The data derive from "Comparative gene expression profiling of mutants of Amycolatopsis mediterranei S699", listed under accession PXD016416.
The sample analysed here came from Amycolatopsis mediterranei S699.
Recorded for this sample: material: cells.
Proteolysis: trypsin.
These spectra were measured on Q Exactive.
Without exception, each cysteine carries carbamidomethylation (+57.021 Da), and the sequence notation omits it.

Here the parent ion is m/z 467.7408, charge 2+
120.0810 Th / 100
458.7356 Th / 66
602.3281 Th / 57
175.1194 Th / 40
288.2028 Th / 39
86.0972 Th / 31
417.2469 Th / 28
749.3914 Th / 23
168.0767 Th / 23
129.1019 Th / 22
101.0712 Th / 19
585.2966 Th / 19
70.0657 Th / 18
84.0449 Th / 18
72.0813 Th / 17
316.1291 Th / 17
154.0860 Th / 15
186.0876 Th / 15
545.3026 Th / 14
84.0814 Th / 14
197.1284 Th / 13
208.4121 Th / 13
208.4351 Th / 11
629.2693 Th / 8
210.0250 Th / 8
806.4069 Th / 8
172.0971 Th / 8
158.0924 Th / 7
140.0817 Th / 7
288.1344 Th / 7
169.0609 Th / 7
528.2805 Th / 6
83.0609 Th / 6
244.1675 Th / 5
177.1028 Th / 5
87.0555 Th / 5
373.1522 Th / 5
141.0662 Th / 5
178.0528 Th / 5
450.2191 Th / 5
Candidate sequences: {"QGFGQEIR": 0.99}
PTMs: none; Calculated mass: 933.4668 Da; Share of listed intensity explained: 75%; Backbone bonds with an ion: 7 of 7; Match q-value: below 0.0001; Precursor neutral mass: 933.467 Da; Residues the ladder does not order: none
Peak identities: 84.0449 -> imm. E-H2O, 86.0972 -> imm. L/I, 101.0712 -> a1+, 120.0810 -> imm. F, 158.0924 -> a2+, 168.0767 -> b2-H2O+, 169.0609 -> b2-NH3+, 175.1194 -> y1+, 186.0876 -> b2+, 288.2028 -> y2+, 316.1291 -> b3-NH3+, 373.1522 -> b4-NH3+, 417.2469 -> y3+, 458.7356 -> parent-H2O++, 528.2805 -> y4-NH3+, 545.3026 -> y4+, 585.2966 -> y5-NH3+, 602.3281 -> y5+, 629.2693 -> b6-H2O+, 749.3914 -> y6+, 806.4069 -> y7+